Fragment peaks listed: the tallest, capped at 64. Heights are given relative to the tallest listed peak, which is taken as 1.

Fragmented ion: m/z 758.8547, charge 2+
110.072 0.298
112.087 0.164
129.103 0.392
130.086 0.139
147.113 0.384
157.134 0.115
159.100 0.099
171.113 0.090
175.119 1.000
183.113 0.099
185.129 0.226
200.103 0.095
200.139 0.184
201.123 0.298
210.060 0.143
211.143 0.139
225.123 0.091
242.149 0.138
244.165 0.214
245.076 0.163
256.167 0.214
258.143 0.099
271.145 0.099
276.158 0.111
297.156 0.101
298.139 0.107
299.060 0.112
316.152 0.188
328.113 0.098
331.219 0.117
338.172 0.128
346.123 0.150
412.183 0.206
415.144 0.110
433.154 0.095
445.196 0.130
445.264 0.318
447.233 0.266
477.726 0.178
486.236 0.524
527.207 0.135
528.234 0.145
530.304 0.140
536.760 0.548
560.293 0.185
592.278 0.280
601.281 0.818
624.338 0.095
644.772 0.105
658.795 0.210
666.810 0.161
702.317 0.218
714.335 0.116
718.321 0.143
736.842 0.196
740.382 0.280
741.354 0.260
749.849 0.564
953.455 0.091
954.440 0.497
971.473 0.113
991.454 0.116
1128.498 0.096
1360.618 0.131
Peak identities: 112.087 immonium R-NH3 | 175.119 y1 | 183.113 b2-H2O | 200.103 internal AQ | 201.123 b2 | 245.076 internal DE | 297.156 internal PAQ | 298.139 b3-H2O | 316.152 b3 | 328.113 internal DET-H2O | 331.219 y2 | 346.123 internal DET | 412.183 internal PAQD | 433.154 internal SDET | 445.196 b4 | 445.264 y3 | 477.726 y8-NH3++ | 486.236 y8++ | 527.207 internal PAQDD | 528.234 b5-H2O | 536.760 y9++ | 560.293 y4 | 592.278 y10-H2O++ | 601.281 y10++ | 658.795 y11++ | 702.317 y12++ | 714.335 b7 | 749.849 parent-H2O++ | 953.455 y8-H2O | 954.440 y8-NH3 | 971.473 y8
Proposed peptide: LSDETPAQDDNRR
Chance of being right: 99%
Precursor error: +2.3 ppm
Cleavages seen: 10 of 12
Neutral mass: 1515.695 Da
Stretches of unproven order: P6-A7, Q8-D9

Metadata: Organisms in this study: Caenorhabditis elegans and Homo sapiens. The peptides come from proteins digested with trypsin. Tandem mass spectra were obtained on Q Exactive HF by means of HCD fragmentation.